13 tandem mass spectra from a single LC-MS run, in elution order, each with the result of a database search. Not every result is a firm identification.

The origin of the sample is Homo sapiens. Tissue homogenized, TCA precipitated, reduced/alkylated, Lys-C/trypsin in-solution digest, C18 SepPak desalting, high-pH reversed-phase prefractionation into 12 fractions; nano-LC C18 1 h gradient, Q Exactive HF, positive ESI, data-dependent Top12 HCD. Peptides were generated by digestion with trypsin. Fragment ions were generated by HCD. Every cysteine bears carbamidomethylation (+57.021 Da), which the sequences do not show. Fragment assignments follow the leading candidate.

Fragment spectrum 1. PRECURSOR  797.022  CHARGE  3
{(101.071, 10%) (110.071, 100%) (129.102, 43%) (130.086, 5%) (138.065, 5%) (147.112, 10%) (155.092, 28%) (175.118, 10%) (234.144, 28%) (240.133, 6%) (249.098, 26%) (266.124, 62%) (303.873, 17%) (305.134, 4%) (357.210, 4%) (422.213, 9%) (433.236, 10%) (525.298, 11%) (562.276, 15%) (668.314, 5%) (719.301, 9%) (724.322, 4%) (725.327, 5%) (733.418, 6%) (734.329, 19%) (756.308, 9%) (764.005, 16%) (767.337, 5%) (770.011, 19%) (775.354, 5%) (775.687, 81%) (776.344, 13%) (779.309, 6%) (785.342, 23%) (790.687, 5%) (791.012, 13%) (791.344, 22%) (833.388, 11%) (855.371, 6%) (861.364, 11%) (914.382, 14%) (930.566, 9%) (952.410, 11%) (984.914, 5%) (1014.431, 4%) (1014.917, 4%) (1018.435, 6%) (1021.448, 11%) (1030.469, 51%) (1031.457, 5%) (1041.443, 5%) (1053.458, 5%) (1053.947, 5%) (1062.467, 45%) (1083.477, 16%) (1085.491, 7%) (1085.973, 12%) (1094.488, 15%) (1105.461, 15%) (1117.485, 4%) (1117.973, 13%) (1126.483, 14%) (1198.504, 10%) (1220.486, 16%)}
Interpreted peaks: 110.071 immonium H, 775.687 precursor-CH4SO^3, 266.124 b2, 1030.469 y20-CH4SO^2, 1062.467 y20^2, 129.102 y1-H2O, 234.144 y2, 249.098 b2-NH3, 791.344 precursor-NH3^3, 734.329 y7, 1220.486 y11, 1083.477 y10, 562.276 y5, 1094.488 y21-CH4SO^2, 1126.483 y21^2, 914.382 b17^2, 791.012 precursor-H2O^3, 1117.973 y21-NH3^2, 861.364 y16^2, 833.388 y8, 433.236 y4, 147.112 y1, 101.071 immonium Q, 422.213 b4, 1041.443 b10, 668.314 b6, 725.327 b7, 1053.947 y20-NH3^2, 767.337 y14^2, 130.086 y1-NH3, 1053.458 y20-H2O^2, 1014.431 b19^2, 305.134 b3-H2O, 1117.485 y21-H2O^2
Hits:
1. HQGVM(ox)VGMGQKDSYVGDEAQSK with a sodium ion in place of a proton (+21.982 Da) (unlocalised) - probable, 90%

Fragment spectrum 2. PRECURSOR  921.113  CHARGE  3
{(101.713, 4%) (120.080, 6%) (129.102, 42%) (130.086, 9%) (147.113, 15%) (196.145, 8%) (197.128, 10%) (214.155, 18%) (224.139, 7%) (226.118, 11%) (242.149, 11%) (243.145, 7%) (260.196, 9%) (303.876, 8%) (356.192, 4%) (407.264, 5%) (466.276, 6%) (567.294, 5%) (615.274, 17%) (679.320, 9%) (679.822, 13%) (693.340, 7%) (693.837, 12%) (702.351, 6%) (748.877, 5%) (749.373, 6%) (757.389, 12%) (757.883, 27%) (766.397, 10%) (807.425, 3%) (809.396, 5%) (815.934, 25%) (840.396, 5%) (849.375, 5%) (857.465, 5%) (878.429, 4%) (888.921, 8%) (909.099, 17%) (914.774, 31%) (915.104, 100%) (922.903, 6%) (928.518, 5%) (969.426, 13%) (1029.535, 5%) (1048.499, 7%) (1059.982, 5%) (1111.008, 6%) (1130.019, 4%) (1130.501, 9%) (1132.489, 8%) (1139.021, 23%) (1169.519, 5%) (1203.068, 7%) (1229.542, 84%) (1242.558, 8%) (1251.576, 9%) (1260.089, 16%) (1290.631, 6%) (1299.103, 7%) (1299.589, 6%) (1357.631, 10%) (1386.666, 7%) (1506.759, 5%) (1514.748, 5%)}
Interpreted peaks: 915.104 precursor-NH3^3, 1229.542 y9, 129.102 y1-H2O, 914.774 precursor-H2O^3, 757.883 b13-NH3^2, 1139.021 y18^2, 214.155 a2, 615.274 y9^2, 1260.089 y20^2, 147.113 y1, 969.426 y7, 679.822 y10^2 isotope, 693.837 b12-NH3^2, 757.389 b13-H2O^2, 242.149 b2, 766.397 b13^2, 1357.631 y10, 679.320 y10^2, 1130.501 y18-NH3^2, 1251.576 y20-NH3^2, 130.086 y1-NH3, 260.196 y2, 1132.489 y8, 1242.558 b20-NH3^2, 224.139 b2-H2O, 1299.103 b21-NH3^2, 693.340 b12-H2O^2, 1386.666 b12-NH3, 243.145 internal NK, 1203.068 y19^2, 120.080 immonium F, 466.276 b4-H2O, 702.351 b12^2, 1514.748 b13-NH3, 407.264 y3, 809.396 y6, 567.294 y4, 1059.982 y16^2, 849.375 y13-NH3^2, 1029.535 b9-NH3, 840.396 y20^3, 356.192 b3, 1130.019 y18-H2O^2
Hits:
1. QLNKGTFKEQNDKPYCQNCFLK with an M+1 precursor - secure, 99%

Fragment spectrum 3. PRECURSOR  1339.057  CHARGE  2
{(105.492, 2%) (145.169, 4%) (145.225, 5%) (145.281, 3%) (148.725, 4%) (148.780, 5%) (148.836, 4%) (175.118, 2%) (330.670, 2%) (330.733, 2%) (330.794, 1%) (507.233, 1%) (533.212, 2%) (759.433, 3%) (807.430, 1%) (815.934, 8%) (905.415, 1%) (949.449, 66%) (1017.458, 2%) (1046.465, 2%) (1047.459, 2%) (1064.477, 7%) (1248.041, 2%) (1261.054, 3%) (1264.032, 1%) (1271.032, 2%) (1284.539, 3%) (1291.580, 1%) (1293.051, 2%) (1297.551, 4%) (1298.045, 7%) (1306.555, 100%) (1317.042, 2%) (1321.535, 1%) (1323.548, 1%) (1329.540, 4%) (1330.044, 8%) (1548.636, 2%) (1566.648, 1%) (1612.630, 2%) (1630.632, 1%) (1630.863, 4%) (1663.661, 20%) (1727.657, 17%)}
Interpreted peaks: 1306.555 precursor-CH4SO^2, 949.449 y9, 1663.661 b15-CH4SO, 1727.657 b15, 1330.044 precursor-NH3^2, 1064.477 y10, 1329.540 precursor-H2O^2, 175.118 y1, 1047.459 y10-NH3, 533.212 b4, 1612.630 b14, 1046.465 y10-H2O, 1548.636 b14-CH4SO, 507.233 y4
Hits:
1. SCREGICGSCAM(ox)NIN(deam)GGNTLACTR with an M+1 precursor - uncertain, 60%
2. another sequence or form - uncertain, 40%

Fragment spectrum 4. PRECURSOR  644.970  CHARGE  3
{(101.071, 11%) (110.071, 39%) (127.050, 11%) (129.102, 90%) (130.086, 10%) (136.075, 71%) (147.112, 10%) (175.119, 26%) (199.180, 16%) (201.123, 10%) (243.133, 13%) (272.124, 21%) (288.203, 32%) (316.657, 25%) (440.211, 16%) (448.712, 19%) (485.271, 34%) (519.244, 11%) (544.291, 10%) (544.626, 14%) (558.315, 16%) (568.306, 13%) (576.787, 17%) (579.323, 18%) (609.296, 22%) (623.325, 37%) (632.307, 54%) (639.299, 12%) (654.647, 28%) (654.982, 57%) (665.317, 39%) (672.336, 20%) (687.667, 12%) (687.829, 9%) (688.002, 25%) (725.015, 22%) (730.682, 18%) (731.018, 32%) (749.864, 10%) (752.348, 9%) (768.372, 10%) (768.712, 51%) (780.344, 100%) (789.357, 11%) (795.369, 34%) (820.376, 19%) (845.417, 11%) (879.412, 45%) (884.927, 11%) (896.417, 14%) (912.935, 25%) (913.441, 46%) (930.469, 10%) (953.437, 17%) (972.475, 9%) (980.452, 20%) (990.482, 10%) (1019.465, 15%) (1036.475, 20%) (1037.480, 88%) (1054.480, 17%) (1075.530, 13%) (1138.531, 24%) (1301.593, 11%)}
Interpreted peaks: 780.344 y5, 129.102 y1-H2O, 1037.480 y8, 136.075 immonium Y, 632.307 b6, 879.412 y6, 665.317 y4, 485.271 b5, 795.369 b7, 316.657 b6^2, 1138.531 y9, 980.452 y7, 1036.475 b10-H2O, 448.712 b8^2, 953.437 b9, 1054.480 b10, 440.211 y6^2, 1019.465 y8-H2O, 896.417 b8, 568.306 b6-CH4SO, 519.244 y8^2, 1301.593 y10, 147.112 y1, 130.086 y1-NH3, 201.123 internal TV, 990.482 b10-CH4SO
Hits:
1. KGADIM(ox)YTGTVDCW(ox)RK - favoured, 75%
2. another sequence or form - outside chance, 25%

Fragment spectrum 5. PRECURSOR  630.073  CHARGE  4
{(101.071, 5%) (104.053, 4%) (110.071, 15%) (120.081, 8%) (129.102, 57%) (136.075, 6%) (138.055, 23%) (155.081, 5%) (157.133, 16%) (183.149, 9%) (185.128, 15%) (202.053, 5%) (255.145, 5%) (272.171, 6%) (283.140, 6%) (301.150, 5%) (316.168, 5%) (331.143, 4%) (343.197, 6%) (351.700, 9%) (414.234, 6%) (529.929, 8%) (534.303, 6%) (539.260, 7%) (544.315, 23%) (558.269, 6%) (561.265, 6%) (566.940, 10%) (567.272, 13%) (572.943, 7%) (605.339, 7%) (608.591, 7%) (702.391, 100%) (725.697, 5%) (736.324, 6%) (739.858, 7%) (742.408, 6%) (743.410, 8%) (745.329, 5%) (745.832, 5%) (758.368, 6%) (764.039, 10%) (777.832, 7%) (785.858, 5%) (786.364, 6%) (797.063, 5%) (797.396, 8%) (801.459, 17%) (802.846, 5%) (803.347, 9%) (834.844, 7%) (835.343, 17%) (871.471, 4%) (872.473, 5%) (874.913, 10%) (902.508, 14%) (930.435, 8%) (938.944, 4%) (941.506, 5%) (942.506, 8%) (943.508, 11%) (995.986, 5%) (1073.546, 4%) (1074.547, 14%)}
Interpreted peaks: 702.391 y6, 801.459 y7, 110.071 immonium H, 902.508 y8, 874.913 y15^2, 764.039 y20^3, 351.700 y6^2, 797.396 y21^3 isotope, 930.435 y16-NH3^2, 605.339 y5, 572.943 b15^3, 739.858 b13^2, 539.260 b14^3, 343.197 b3, 272.171 y2, 136.075 immonium Y, 534.303 y4, 414.234 internal N(deam)GKI, 301.150 internal N(deam)GK, 255.145 y2-NH3, 725.697 y19^3, 101.071 immonium Q, 797.063 y21^3, 938.944 y16^2
Hits:
1. KVN(deam)GKIQSTYDQDHTVPAYVPR - probable, 95%

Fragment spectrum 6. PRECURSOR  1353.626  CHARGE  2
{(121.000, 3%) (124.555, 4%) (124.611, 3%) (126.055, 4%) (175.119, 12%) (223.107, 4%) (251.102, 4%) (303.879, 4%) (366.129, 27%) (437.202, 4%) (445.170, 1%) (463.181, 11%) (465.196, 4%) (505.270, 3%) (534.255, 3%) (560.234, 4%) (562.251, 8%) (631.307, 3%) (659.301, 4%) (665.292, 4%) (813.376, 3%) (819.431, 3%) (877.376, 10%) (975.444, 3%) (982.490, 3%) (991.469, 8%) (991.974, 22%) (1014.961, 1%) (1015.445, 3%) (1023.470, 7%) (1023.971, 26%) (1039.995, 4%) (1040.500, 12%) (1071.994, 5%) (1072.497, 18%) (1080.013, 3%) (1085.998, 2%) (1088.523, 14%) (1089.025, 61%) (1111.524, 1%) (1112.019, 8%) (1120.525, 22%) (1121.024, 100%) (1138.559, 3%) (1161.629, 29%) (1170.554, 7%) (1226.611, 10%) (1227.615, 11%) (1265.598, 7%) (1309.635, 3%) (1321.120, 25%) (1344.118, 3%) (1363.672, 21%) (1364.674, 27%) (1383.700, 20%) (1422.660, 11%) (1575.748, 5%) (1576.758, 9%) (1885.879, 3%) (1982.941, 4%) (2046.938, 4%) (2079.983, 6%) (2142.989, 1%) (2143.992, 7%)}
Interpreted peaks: 1121.024 y19^2 isotope, 1089.025 y19-CH4SO^2 isotope, 1364.674 y11 isotope, 366.129 b3, 1023.971 y17^2 isotope, 991.974 y17-CH4SO^2 isotope, 1120.525 y19^2, 1363.672 y11, 1072.497 y18^2 isotope, 1088.523 y19-CH4SO^2, 1040.500 y18-CH4SO^2 isotope, 175.119 y1, 1227.615 y10 isotope, 1226.611 y10, 1576.758 y13 isotope, 991.469 y17-CH4SO^2, 1112.019 y19-NH3^2, 562.251 b5, 2143.992 y18 isotope, 1023.470 y17^2, 1071.994 y18^2, 1575.748 y13, 1039.995 y18-CH4SO^2, 437.202 a4, 665.292 internal PPPPM(ox)E, 223.107 a2, 251.102 b2, 659.301 b6, 465.196 b4, 982.490 y8, 505.270 y4, 534.255 a5, 819.431 y7, 631.307 a6, 1111.524 y19-H2O^2, 1014.961 y17-NH3^2, 2142.989 y18
Hits:
1. SYDVPPPPM(ox)EPDHPFYSNISKDR with an M+2 precursor - probable, 95%

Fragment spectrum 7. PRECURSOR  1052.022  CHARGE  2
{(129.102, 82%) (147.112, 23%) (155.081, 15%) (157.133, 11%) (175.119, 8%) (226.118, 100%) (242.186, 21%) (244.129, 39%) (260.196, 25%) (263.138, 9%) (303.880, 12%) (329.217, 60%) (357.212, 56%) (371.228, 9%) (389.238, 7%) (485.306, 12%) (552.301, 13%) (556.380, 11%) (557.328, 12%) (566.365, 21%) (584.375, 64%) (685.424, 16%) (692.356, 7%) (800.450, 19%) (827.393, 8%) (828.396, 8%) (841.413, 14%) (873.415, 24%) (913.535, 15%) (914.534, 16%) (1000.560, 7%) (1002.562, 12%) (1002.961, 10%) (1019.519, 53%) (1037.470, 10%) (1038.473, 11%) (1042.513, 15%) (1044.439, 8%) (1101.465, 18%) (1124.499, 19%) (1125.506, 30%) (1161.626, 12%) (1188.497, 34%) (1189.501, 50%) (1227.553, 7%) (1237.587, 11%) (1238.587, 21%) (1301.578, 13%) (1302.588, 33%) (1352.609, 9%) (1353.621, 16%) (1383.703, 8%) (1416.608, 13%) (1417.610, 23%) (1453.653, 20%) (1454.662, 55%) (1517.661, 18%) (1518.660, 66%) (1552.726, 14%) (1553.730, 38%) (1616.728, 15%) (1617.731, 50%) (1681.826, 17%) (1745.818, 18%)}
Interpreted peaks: 226.118 b3-H2O, 129.102 y1-H2O, 1518.660 y14 isotope, 584.375 b6, 329.217 a4, 357.212 b4, 1454.662 y14-CH4SO isotope, 1189.501 y11 isotope, 1617.731 y15 isotope, 244.129 b3, 1553.730 y15-CH4SO isotope, 1188.497 y11, 1302.588 y12 isotope, 1125.506 y11-CH4SO isotope, 260.196 y2, 1417.610 y13 isotope, 147.112 y1, 1238.587 y12-CH4SO isotope, 242.186 y2-H2O, 566.365 b6-H2O, 1453.653 y14-CH4SO, 800.450 b8, 1124.499 y11-CH4SO, 1517.661 y14, 1101.465 y10, 685.424 b7, 914.534 b9 isotope, 1353.621 y13-CH4SO isotope, 155.081 b2-H2O, 913.535 b9, 1042.513 precursor-NH3^2, 1616.728 y15, 1552.726 y15-CH4SO, 1301.578 y12, 1416.608 y13, 552.301 y4, 485.306 b5, 556.380 a6, 1038.473 y10-CH4SO isotope, 1237.587 y12-CH4SO, 1037.470 y10-CH4SO, 1352.609 y13-CH4SO, 371.228 y3-H2O, 828.396 y7 isotope, 1044.439 y9, 827.393 y7, 389.238 y3, 1000.560 b10
Hits:
1. ATAIKVTDISGGCGAM(ox)YEIK with an M+2 precursor - secure, 99%

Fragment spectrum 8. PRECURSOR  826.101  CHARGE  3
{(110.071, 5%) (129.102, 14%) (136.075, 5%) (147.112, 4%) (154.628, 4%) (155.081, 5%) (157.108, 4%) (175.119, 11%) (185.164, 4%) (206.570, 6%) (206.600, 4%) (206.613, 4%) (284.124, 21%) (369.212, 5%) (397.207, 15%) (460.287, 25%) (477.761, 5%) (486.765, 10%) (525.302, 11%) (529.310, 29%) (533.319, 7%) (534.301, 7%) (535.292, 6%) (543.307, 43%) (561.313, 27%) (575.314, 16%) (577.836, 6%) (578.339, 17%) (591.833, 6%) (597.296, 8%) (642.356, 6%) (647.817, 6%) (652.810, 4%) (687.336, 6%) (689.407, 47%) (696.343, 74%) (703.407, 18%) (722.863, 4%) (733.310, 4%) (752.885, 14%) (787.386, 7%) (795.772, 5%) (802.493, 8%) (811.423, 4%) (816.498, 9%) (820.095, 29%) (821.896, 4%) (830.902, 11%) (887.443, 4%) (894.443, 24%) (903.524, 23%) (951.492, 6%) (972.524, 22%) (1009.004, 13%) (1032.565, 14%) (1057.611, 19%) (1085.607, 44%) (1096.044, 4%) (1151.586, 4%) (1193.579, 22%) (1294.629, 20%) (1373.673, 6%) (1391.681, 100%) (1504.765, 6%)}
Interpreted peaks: none made
Hits: not identified

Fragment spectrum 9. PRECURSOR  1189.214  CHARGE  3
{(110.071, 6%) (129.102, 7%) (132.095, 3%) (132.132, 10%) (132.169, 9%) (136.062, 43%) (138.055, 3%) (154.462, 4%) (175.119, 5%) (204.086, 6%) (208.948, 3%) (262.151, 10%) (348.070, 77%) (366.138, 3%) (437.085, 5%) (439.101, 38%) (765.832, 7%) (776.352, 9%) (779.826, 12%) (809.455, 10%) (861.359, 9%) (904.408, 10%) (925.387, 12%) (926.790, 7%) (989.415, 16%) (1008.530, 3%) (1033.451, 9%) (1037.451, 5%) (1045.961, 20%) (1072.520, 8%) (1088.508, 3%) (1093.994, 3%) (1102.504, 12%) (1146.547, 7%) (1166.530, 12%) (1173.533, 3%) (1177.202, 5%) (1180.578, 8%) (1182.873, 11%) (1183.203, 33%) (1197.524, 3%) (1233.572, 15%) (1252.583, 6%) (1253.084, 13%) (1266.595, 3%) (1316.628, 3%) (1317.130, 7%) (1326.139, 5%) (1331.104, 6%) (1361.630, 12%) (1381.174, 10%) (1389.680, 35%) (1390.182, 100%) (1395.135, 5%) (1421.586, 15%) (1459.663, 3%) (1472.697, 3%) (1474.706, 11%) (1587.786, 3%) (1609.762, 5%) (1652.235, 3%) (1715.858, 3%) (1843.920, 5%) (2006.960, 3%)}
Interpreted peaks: 1183.203 precursor-NH3^3, 1045.961 b17^2, 989.415 b16^2, 1421.586 b12, 1233.572 y11, 1361.630 y12, 925.387 b15^2, 779.826 b13^2, 1102.504 b18^2, 1166.530 b19^2, 1182.873 precursor-H2O^3, 1474.706 y13, 904.408 y8, 262.151 y2, 1033.451 y9, 861.359 b14^2, 776.352 y7, 1072.520 y18^2, 1146.547 y10, 1331.104 b22^2, 110.071 immonium H, 1395.135 b23^2, 175.119 y1, 1037.451 b17-NH3^2, 1843.920 y16, 1652.235 b28^2, 1587.786 y14, 1266.595 b21^2, 1715.858 y15, 1093.994 b18-NH3^2, 2006.960 y17
Hits:
1. LMAEREYGSCSHHYQQLLQSLEQGAQEESR with an M+1 precursor - secure, 99%

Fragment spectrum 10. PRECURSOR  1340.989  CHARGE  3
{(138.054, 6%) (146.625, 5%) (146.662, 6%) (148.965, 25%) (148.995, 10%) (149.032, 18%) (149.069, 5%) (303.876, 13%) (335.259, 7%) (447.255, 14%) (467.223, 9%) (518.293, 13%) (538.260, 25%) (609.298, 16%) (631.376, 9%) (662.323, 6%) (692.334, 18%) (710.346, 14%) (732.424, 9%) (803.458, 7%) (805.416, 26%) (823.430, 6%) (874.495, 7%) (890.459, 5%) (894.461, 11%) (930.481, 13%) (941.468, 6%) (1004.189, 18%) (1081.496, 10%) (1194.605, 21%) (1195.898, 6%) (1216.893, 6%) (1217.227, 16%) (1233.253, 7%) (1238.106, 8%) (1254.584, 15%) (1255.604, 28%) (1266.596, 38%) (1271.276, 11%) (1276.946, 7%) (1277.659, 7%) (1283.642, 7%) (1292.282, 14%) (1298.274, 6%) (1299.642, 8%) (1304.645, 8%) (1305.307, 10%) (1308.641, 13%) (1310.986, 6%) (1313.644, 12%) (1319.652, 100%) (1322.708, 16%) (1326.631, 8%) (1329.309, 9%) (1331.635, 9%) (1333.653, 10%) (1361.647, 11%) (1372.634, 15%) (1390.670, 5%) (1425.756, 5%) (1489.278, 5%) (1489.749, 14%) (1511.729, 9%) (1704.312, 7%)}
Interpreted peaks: 1319.652 precursor-CH4SO^3, 1266.596 b23^2, 1372.634 b25^2, 1489.749 y13, 930.481 y16^2, 1081.496 b20^2, 1277.659 y11, 1704.312 y30^2, 1425.756 y13-CH4SO
Hits:
1. ATAEQISSQTGNKVHAIQCDVRDPDM(ox)VQNTVSELIK with a sodium ion in place of a proton (+21.982 Da); the site is not settled - uncertain, 40%
2. another sequence or form - uncertain, 60%

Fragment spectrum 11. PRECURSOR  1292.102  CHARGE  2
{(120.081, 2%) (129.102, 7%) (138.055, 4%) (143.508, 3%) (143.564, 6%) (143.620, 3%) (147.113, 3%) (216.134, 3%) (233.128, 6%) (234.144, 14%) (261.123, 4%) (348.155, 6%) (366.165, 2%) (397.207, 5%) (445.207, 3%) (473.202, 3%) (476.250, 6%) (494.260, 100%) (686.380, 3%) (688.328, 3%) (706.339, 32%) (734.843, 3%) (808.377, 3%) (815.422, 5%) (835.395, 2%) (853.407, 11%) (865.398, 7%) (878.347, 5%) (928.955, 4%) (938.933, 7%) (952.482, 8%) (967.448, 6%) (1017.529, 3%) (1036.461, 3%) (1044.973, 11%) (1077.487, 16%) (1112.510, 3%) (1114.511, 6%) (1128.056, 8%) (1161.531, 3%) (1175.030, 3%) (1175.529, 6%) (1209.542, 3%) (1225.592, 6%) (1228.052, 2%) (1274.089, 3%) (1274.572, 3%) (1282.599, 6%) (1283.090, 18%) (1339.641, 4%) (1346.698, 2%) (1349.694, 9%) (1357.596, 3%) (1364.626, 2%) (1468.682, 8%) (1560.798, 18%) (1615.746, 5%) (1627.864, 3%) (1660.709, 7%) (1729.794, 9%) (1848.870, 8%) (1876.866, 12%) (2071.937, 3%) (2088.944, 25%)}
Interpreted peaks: 494.260 y4, 706.339 y6, 2088.944 b17, 1283.090 precursor-NH3^2, 1077.487 y17^2, 234.144 y2, 1876.866 b15, 1044.973 b17^2, 853.407 y7, 1729.794 b14, 1468.682 b12, 1848.870 a15, 952.482 b8, 865.398 b14^2, 938.933 b15^2, 129.102 y1-H2O, 1282.599 precursor-H2O^2, 1114.511 y9, 476.250 y4-H2O, 348.155 internal PYS, 967.448 y8, 233.128 internal PY-CO, 1175.529 b19^2 isotope, 1225.592 b10, 397.207 y3, 1615.746 b13, 815.422 b7, 1339.641 b11, 261.123 internal PY, 1175.030 b19^2, 1112.510 b9, 216.134 y2-H2O, 688.328 y6-H2O, 808.377 b13^2, 686.380 b6, 734.843 b12^2, 1209.542 b20-H2O^2, 473.202 internal PDPY, 1357.596 y11, 147.113 y1, 1036.461 b17-NH3^2, 120.081 immonium F, 835.395 y7-H2O
Hits:
1. SLLDTREHCLNEFNFPDPYSK with an M+1 precursor - secure, 99%

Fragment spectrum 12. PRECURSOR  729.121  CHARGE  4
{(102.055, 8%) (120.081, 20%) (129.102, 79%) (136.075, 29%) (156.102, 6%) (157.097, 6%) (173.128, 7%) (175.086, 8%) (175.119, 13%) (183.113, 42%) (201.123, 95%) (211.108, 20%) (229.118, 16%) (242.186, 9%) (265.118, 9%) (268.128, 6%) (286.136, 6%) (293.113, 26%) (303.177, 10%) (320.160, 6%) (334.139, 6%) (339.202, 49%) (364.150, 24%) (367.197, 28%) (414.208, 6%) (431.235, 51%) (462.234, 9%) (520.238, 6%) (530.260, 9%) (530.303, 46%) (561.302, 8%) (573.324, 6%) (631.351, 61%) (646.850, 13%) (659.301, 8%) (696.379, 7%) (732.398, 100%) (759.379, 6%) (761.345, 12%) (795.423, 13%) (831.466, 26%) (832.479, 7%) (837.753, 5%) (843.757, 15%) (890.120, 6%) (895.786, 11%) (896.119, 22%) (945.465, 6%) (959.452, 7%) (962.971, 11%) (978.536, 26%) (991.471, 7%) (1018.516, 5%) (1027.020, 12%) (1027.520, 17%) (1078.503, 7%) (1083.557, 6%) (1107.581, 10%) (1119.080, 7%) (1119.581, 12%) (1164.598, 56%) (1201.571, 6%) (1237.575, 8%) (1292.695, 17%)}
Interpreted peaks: 732.398 y6, 201.123 a2, 129.102 internal VG-CO, 631.351 y5, 1164.598 y10, 431.235 y3, 530.303 y4, 136.075 immonium Y, 367.197 b4-H2O, 978.536 y8, 831.466 y7, 293.113 internal YE, 364.150 internal YEA, 896.119 y23^3 isotope, 120.081 immonium F, 211.108 b2-H2O, 1027.520 y17^2 isotope, 1292.695 y11, 229.118 b2, 843.757 y21^3, 646.850 y11^2, 795.423 y13-H2O^2, 175.119 y1, 1027.020 y17^2, 1119.581 y19^2 isotope, 895.786 y23^3, 962.971 y16^2, 1107.581 y9, 303.177 y2, 530.260 b5-H2O, 265.118 internal YE-CO, 462.234 internal KGEF, 242.186 internal LK, 102.055 a1, 659.301 b6-H2O, 1119.080 y19^2, 1083.557 y18^2, 286.136 b3, 157.097 internal VG, 414.208 y3-NH3, 320.160 internal GVY, 1201.571 b11-H2O, 268.128 b3-H2O, 334.139 internal GEF
Hits:
1. EVGVYEALKDDSW(ox)LKGEFVTTVQQR - favoured, 70%
2. another sequence or form - outside chance, 30%

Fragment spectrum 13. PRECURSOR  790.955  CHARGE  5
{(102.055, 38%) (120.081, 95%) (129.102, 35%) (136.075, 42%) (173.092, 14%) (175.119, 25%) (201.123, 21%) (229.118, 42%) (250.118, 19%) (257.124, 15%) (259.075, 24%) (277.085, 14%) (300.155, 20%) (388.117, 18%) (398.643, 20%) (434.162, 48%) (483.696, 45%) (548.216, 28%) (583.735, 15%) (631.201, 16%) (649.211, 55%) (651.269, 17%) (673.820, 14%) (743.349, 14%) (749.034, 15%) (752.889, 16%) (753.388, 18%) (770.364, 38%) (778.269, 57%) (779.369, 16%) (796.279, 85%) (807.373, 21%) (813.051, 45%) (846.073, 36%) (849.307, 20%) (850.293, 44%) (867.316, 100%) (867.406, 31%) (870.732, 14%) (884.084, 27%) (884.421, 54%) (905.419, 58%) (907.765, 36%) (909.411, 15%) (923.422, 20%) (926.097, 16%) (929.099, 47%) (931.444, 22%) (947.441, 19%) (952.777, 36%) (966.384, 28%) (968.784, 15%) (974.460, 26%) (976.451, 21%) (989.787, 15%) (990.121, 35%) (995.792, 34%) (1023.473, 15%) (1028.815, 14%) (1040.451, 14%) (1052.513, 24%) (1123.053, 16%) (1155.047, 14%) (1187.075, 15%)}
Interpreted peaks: 867.316 b7, 120.081 immonium F, 796.279 b6, 905.419 y22^3, 778.269 b6-H2O, 649.211 b5, 929.099 y23^3, 813.051 y20^3, 850.293 b7-NH3, 136.075 immonium Y, 229.118 internal VE, 770.364 y19^3, 102.055 a1, 952.777 y24^3, 995.792 y25^3, 867.406 y21^3, 966.384 b8, 175.119 y1, 259.075 b2-H2O, 201.123 internal VE-CO, 849.307 b7-H2O, 300.155 internal AVE, 388.117 b3-H2O, 631.201 b5-H2O, 257.124 internal AAN, 1028.815 y26^3, 277.085 b2, 1040.451 y8, 1155.047 y19^2
Hits:
1. EM(ox)EENFAVEAANYQDTIGRLQDEIQNM(diox)KEEMAR - outside chance, 20%
2. EM(ox)EENFAVEAANYQDTIGRLQDEIQNMKEEM(diox)AR - outside chance, 15%
3. another sequence or form - favoured, 65%
The site of the modification is ambiguous.